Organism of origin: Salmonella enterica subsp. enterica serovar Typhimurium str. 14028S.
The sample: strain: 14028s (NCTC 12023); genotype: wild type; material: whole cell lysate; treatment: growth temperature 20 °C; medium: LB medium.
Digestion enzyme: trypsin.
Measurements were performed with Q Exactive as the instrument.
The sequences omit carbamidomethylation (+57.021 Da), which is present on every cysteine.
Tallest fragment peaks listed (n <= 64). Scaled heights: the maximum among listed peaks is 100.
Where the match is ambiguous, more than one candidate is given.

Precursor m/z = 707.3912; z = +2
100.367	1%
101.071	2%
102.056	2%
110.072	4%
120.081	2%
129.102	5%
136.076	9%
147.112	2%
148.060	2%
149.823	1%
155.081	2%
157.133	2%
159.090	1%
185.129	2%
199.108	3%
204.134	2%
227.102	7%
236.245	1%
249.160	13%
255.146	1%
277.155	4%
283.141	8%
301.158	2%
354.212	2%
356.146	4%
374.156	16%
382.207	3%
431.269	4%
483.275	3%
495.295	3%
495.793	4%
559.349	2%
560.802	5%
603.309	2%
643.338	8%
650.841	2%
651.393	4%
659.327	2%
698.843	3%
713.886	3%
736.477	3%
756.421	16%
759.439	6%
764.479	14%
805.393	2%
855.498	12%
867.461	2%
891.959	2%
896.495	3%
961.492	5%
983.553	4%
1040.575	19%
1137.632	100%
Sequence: IYPGQVLRIPEE
Match confidence: 0.99
Modified residues: none
Elemental formula: C65H104N16O19
Calculated monoisotopic mass: 1412.7664 Da
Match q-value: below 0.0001
Precursor neutral mass: 1412.768 Da
Identified fragments: 1137.632 (y10) | 1040.575 (y9) | 374.156 (y3) | 756.421 (y6) | 249.160 (a2) | 855.498 (y7) | 136.076 (immonium Y) | 283.141 (int(PGQ)) | 643.338 (y5) | 227.102 (int(PE)) | 560.802 (y10-NH3^2+) | 356.146 (y3-H2O) | 651.393 (int(PGQVLR)) | 983.553 (y8) | 277.155 (b2) | 382.207 (int(PGQV)) | 483.275 (y8-H2O^2+) | 199.108 (int(PE-CO)) | 495.295 (int(PGQVL)) | 155.081 (int(PG)) | 148.060 (y1) | 101.071 (immonium Q) | 650.841 (y11^2+) | 102.056 (immonium E)